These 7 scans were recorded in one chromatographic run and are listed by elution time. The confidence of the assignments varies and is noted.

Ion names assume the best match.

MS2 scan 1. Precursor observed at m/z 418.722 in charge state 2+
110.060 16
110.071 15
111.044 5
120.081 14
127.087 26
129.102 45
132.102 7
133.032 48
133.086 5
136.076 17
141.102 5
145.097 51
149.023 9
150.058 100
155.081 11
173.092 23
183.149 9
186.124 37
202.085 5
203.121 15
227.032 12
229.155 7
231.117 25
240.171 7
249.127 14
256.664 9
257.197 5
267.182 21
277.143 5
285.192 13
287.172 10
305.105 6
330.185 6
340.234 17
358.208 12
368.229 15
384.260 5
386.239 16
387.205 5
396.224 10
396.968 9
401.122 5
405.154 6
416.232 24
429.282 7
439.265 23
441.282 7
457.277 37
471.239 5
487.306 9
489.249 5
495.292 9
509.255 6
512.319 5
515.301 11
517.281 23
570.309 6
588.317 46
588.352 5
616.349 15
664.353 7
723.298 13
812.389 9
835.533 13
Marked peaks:
150.058 y(1)
249.127 y(2)
664.353 y(6)
173.092 b(2)
358.208 b(4)
457.277 b(5)
588.317 b(6)
231.117 y(2)-H2O
155.081 b(2)-H2O
439.265 b(5)-H2O
570.309 b(6)-H2O
145.097 a(2)
429.282 a(5)
285.192 internal GKV
287.172 internal TGK
330.185 internal VMV
386.239 internal TGKV
416.232 internal GKVM
First choice: ATGKVMVM - fairly confident
Modifications: none | Monoisotopic mass: 835.4296 Da | Organism: Homo sapiens | Neutral mass: 835.429 Da | Stretches of unproven order: A1-T2, G3-K4

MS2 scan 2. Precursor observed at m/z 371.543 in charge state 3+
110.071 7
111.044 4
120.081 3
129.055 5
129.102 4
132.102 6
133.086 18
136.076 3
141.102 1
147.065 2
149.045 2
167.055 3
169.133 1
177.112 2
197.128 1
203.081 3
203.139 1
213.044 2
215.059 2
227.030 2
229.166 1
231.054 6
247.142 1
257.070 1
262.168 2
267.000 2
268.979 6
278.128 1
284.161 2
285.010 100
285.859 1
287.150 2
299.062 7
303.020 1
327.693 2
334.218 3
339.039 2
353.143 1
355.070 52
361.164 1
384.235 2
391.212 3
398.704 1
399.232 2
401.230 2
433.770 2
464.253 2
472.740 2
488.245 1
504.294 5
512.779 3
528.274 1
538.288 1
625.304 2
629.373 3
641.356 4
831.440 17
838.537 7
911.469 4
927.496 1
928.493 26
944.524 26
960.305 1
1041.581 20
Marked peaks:
132.102 y(1)
391.212 y(3)
504.294 y(4)
641.356 y(5)
399.232 y(6)^2+
944.524 y(7)
1041.581 y(8)
927.496 y(7)-NH3
464.253 y(7)-NH3^2+
512.779 y(8)-NH3^2+
141.102 a(2)
401.230 internal PFR
538.288 internal PFRH
110.071 immonium H
120.081 immonium F
First choice: APFRHICRL - confident
Modifications: none | Monoisotopic mass: 1111.6073 Da | Organism: Homo sapiens | Neutral mass: 1111.607 Da | Stretches of unproven order: C7-R8

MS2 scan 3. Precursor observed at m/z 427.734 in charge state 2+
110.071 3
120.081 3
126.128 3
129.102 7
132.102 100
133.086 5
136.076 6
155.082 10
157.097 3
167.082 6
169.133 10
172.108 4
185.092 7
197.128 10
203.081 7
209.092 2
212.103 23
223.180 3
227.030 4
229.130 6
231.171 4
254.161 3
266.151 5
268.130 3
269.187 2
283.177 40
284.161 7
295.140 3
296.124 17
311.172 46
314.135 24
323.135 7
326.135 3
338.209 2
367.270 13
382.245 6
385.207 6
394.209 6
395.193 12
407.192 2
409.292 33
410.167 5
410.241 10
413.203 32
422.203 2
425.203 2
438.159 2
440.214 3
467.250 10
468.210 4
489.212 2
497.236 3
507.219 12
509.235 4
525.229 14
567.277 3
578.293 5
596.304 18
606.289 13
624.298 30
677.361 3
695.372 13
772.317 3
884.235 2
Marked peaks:
132.102 y(1)
231.171 y(2)
197.128 b(2)
284.161 b(3)
413.203 b(4)
567.277 b(6)
624.298 b(7)
266.151 b(3)-H2O
395.193 b(4)-H2O
606.289 b(7)-H2O
169.133 a(2)
385.207 a(4)
596.304 a(7)
212.103 internal PGG
296.124 internal PSE-H2O
311.172 internal PGGV
314.135 internal PSE
468.210 internal PSEPG
525.229 internal PSEPGG
First choice: VPSEPGGVL - fairly confident
Modifications: none | Monoisotopic mass: 853.4545 Da | Organism: Homo sapiens | Neutral mass: 853.453 Da | Stretches of unproven order: V1-P2, P5-G6

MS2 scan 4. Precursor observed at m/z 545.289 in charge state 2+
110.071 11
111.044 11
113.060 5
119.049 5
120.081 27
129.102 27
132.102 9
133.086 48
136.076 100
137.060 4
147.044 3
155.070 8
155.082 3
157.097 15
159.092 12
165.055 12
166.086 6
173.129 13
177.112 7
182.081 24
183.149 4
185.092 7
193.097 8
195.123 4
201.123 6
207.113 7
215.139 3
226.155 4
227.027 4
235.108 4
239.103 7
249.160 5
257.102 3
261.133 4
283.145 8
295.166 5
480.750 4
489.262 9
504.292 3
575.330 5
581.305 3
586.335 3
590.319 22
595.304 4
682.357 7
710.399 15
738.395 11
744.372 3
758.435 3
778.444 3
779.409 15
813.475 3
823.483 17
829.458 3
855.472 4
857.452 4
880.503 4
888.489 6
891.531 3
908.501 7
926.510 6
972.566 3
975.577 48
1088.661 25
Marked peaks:
182.081 y(1)
239.103 y(2)
855.472 y(7)
926.510 y(8)
235.108 b(2)
504.292 b(4)
575.330 b(5)
738.395 b(6)
908.501 b(8)
207.113 a(2)
710.399 a(6)
880.503 a(8)
136.076 immonium Y
First choice: YALRAYLGY - confident
Modifications: none | Monoisotopic mass: 1088.5655 Da | Organism: Homo sapiens | Neutral mass: 1088.563 Da | Stretches of unproven order: L3-R4

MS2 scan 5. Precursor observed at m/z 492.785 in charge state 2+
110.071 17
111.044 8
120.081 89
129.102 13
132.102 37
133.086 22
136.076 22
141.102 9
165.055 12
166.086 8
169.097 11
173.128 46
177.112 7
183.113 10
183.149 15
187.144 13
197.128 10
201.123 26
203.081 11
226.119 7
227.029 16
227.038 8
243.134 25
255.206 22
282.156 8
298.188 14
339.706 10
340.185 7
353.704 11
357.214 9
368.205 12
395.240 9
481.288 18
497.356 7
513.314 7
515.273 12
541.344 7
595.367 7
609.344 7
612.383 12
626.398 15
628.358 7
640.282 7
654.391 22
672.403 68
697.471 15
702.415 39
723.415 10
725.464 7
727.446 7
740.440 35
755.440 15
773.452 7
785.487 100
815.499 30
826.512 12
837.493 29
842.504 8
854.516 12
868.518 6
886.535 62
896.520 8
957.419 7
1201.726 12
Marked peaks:
132.102 y(1)
357.214 y(3)
626.398 y(5)
740.440 y(6)
837.493 y(7)
515.273 b(4)
628.358 b(5)
243.134 y(2)-NH3
340.185 y(3)-NH3
723.415 y(6)-NH3
368.205 internal PNR
481.288 internal PNRL
120.081 immonium F
First choice: FPNRLPQL - confident
Modifications: none | Monoisotopic mass: 983.5553 Da | Organism: Homo sapiens | Neutral mass: 983.555 Da | Stretches of unproven order: P6-Q7
Apparently also in the isolation window: VTIARAIEL, 2+, precursor 493.31. Ions: b(2) 201.123, b(5) 541.344, b(6) 612.383, y(6) 672.403, b(7) 725.464, y(7) 785.487, y(8) 886.535

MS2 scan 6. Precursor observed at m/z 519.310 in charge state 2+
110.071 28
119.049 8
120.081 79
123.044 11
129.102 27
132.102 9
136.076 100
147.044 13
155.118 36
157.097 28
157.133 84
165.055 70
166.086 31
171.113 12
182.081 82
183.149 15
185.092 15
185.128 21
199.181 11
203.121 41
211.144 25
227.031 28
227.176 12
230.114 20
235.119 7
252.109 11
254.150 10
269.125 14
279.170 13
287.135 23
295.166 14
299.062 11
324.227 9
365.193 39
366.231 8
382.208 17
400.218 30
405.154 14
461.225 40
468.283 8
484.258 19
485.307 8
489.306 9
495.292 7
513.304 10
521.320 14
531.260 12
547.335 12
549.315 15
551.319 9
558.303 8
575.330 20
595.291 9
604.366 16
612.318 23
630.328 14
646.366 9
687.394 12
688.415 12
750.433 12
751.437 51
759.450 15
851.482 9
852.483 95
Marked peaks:
166.086 y(1)
279.170 y(2)
489.306 y(4)
185.128 b(2)
549.315 b(5)
646.366 b(6)
759.450 b(7)
157.133 a(2)
521.320 a(5)
324.227 internal PLL
365.193 internal INH
110.071 immonium H
120.081 immonium F
First choice: AIINHPLLF - leaning or GLFRTIALF - doubtful
The evidence is split between these peptides.
Neutral mass: 1036.605 Da

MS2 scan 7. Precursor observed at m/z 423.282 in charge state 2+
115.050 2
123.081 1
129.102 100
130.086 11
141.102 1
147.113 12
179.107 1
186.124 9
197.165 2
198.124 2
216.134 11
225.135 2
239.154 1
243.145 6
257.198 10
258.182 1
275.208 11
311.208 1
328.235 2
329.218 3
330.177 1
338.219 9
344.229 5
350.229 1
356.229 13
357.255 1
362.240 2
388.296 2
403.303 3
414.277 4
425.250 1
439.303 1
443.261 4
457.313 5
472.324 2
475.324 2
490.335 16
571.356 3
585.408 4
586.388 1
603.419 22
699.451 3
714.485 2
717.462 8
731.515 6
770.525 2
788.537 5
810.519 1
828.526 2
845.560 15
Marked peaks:
147.113 y(1)
275.208 y(2)
403.303 y(3)
490.335 y(4)
603.419 y(5)
731.515 y(6)
788.537 y(7)
115.050 b(2)
243.145 b(3)
356.229 b(4)
443.261 b(5)
571.356 b(6)
699.451 b(7)
350.229 b(7)^2+
129.102 y(1)-H2O
130.086 y(1)-NH3
257.198 y(2)-H2O
258.182 y(2)-NH3
472.324 y(4)-H2O
585.408 y(5)-H2O
586.388 y(5)-NH3
714.485 y(6)-NH3
357.255 y(6)-H2O^2+
770.525 y(7)-H2O
225.135 b(3)-H2O
338.219 b(4)-H2O
425.250 b(5)-H2O
328.235 a(4)
414.277 parent-H2O^2+
845.560 parent
186.124 internal GK
198.124 internal SK-H2O
216.134 internal SK
311.208 internal KLS-H2O
329.218 internal KLS
344.229 internal SKK
457.313 internal KLSK
First choice: GGKLSKKK - confident
Modifications: none | Monoisotopic mass: 844.5494 Da | Organism: Homo sapiens | Neutral mass: 844.549 Da | Stretches of unproven order: none

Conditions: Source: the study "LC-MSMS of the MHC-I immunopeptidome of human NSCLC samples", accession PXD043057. The biological source of the sample is Homo sapiens. Experimental condition: material: lung tumor tissue; clinical group: non-small cell lung carcinoma; extract: MHC class I immunoprecipitation (W6/32), eluted peptides. The samples were not digested with a protease. Instrument used: orbitrap.